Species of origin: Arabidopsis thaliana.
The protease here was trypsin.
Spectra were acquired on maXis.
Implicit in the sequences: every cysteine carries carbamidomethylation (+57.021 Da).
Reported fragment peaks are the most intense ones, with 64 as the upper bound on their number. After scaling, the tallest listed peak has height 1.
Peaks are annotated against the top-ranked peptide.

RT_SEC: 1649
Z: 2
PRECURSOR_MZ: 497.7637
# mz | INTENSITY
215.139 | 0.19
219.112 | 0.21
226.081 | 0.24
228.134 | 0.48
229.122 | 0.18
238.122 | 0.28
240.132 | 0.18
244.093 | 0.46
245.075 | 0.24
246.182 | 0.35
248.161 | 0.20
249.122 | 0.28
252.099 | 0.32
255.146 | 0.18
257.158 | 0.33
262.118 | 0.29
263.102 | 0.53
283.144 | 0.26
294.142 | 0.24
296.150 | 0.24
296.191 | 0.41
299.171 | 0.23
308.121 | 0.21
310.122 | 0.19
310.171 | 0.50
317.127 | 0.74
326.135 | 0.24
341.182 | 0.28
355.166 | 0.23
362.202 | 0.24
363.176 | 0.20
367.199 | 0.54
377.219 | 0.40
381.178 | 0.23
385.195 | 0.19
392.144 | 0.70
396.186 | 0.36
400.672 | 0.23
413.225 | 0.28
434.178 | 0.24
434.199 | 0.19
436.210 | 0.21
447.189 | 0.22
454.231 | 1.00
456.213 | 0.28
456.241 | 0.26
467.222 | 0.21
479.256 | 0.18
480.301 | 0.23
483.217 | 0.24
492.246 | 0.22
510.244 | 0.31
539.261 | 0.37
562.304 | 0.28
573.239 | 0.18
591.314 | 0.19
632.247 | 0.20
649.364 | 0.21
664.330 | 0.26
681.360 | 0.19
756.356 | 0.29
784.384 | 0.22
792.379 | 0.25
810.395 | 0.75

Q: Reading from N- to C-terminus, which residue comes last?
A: Lysine (K).

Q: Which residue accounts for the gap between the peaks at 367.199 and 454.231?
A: For a gap of 87.032, the match is serine (S), with residue mass 87.032.

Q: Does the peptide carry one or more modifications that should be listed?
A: No.

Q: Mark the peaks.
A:
m/z 310.171: y2
m/z 367.199: y3
m/z 454.231: y4
m/z 681.360: y6
m/z 341.182: y6 2+
m/z 810.395: y7
m/z 664.330: y6-NH3
m/z 792.379: y7-H2O

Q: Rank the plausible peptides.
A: AIENLSGYK (prob. 98%)

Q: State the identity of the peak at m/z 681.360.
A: Assignment for m/z 681.360: y6, i.e. the last 6 residues (NLSGYK), charge 1+.

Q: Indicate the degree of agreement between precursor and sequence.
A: With a calculated m/z of 497.7638, the error comes to -0.3 ppm.

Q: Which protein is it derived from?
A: Outer envelope protein 64, mitochondrial (OM64, F4KCL7), residues 270 to 278 (shared; other genes: 1).